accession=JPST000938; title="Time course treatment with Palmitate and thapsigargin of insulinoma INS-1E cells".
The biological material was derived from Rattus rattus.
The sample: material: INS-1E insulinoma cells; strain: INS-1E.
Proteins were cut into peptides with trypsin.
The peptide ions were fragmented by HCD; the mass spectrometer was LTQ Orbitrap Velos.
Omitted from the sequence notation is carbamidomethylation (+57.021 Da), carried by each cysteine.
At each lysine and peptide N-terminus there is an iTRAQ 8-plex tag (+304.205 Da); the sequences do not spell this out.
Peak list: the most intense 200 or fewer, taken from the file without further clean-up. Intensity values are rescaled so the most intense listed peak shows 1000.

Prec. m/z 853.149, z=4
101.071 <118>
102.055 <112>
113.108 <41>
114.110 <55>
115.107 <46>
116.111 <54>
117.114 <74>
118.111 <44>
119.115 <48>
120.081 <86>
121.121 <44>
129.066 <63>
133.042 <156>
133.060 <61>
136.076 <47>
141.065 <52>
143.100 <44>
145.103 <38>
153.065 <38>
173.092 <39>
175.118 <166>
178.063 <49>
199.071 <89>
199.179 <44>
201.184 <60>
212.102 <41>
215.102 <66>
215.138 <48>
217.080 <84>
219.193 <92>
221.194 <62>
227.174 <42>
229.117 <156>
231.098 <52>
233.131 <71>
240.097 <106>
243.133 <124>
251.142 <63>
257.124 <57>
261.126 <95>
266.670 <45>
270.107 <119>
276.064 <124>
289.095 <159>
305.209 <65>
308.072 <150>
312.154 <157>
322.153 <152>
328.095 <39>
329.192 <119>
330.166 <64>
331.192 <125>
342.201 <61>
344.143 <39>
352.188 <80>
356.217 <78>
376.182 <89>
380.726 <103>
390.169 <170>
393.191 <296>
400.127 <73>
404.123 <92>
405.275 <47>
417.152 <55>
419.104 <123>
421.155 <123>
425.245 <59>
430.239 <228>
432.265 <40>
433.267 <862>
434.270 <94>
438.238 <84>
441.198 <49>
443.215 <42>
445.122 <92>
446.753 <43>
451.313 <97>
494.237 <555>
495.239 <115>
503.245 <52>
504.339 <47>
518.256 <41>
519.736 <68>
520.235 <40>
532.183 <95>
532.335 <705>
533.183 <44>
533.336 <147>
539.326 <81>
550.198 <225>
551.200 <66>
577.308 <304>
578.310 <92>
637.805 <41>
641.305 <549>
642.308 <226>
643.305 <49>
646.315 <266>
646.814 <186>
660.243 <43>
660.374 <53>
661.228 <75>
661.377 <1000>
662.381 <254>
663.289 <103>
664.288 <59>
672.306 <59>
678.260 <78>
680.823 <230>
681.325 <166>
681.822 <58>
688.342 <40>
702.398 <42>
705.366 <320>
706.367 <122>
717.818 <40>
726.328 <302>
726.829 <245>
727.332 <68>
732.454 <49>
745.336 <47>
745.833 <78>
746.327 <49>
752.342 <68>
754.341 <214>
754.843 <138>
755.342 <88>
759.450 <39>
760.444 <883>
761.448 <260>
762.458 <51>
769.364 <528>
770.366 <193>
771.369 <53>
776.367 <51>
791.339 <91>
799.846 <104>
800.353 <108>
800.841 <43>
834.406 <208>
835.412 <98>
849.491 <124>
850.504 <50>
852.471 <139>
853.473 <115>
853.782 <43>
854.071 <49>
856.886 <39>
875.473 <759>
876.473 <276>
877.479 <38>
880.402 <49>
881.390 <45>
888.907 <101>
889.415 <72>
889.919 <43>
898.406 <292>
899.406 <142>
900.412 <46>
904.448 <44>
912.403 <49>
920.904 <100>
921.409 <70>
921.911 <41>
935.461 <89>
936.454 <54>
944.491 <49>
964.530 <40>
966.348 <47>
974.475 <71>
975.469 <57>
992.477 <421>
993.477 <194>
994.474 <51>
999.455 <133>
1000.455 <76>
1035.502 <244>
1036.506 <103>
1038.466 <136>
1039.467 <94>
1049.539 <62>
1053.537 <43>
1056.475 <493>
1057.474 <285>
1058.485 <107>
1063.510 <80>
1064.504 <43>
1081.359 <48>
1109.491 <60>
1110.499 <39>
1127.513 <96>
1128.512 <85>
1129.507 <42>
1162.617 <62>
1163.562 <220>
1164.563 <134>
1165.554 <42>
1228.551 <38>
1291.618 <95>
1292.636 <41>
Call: QVEVDCQQCM[Oxidation]LEILDTAGTEQFTAM[Oxidation]R
Chance of being right: 99%
Other contenders: none found
Modified residues: oxidation on M10 and oxidation on M25; Calculated monoisotopic mass: 3408.5613 Da; Matched intensity: 73%; Measured neutral mass: 3408.567 Da; Order not shown by the fragments: C9-D15
Assignments: 175.118: y1 +R | 322.153: y2 +M[Oxidation] | 393.191: y3 +A | 494.237: y4 +T | 641.305: y5 +F | 769.364: y6 +Q | 898.406: y7 +E | 999.455: y8 +T | 1056.475: y9 +G | 1127.513: y10 +A | 1228.551: y11 +T | 433.267: b1 +Q | 532.335: b2 +V | 661.377: b3 +E | 760.444: b4 +V | 875.473: b5 +D | 1035.502: b6 +C | 1163.562: b7 +Q | 1291.618: b8 +Q | 153.065: y2-NH3^2 | 329.192: y3-CH4SO | 430.239: y4-CH4SO | 577.308: y5-CH4SO | 312.154: y5-H2O^2 | 705.366: y6-CH4SO | 752.342: y6-NH3 | 376.182: y6-H2O^2 | 834.406: y7-CH4SO | 880.402: y7-H2O | 441.198: y7-NH3^2 | 935.461: y8-CH4SO | 992.477: y9-CH4SO | 1038.466: y9-H2O | 519.736: y9-H2O^2 | 1063.510: y10-CH4SO | 1109.491: y10-H2O | 1164.563: y11-CH4SO | 663.289: y12-H2O^2 | 776.367: y14-H2O^2 | 405.275: a1 | 504.339: a2 | 732.454: a4 | 129.066: AG internal | 173.092: TA internal | 199.071: DT-H2O internal | 199.179: IL-CO internal | 215.102: VD internal | 215.138: LE-CO internal | 217.080: DT internal | 227.174: IL internal | 229.117: VE internal | 231.098: TE internal | 233.131: M[Oxidation]L-CO internal | 243.133: LE internal | 257.124: QQ internal | 261.126: M[Oxidation]L internal | 276.064: DC internal | 289.095: CQ internal | 308.072: CM[Oxidation] internal | 330.166: LDT internal | 342.201: ILD internal | 344.143: EVD internal | 356.217: LEI internal | 390.169: M[Oxidation]LE internal | 404.123: DCQ internal | 417.152: CQQ internal | 421.155: CM[Oxidation]L internal | 443.215: VEVD internal | 503.245: M[Oxidation]LEI internal | 532.183: DCQQ internal | 550.198: CM[Oxidation]LE internal | 101.071: immonium Q | 102.055: immonium E | 133.042: immonium C(cam) | 305.209: intact tag | 113.108: reporter | 114.110: reporter | 115.107: reporter | 116.111: reporter | 117.114: reporter | 118.111: reporter | 119.115: reporter | 121.121: reporter | 434.270: b1 iso1 | 495.239: y4 iso1 | 520.235: y9-H2O^2 iso1 | 533.183: DCQQ internal iso1 | 533.336: b2 iso1 | 551.200: CM[Oxidation]LE internal iso1 | 578.310: y5-CH4SO iso1 | 642.308: y5 iso1 | 643.305: y5 iso2 | 662.381: b3 iso1 | 706.367: y6-CH4SO iso1 | 761.448: b4 iso1 | 762.458: b4 iso2 | 770.366: y6 iso1 | 771.369: y6 iso2 | 835.412: y7-CH4SO iso1 | 876.473: b5 iso1 | 877.479: b5 iso2 | 899.406: y7 iso1 | 900.412: y7 iso2 | 936.454: y8-CH4SO iso1 | 993.477: y9-CH4SO iso1 | 994.474: y9-CH4SO iso2 | 1000.455: y8 iso1 | 1036.506: b6 iso1 | 1039.467: y9-H2O iso1 | 1057.474: y9 iso1 | 1058.485: y9 iso2 | 1064.504: y10-CH4SO iso1 | 1110.499: y10-H2O iso1 | 1128.512: y10 iso1 | 1129.507: y10 iso2 | 1165.554: y11-CH4SO iso1 | 1292.636: b8 iso1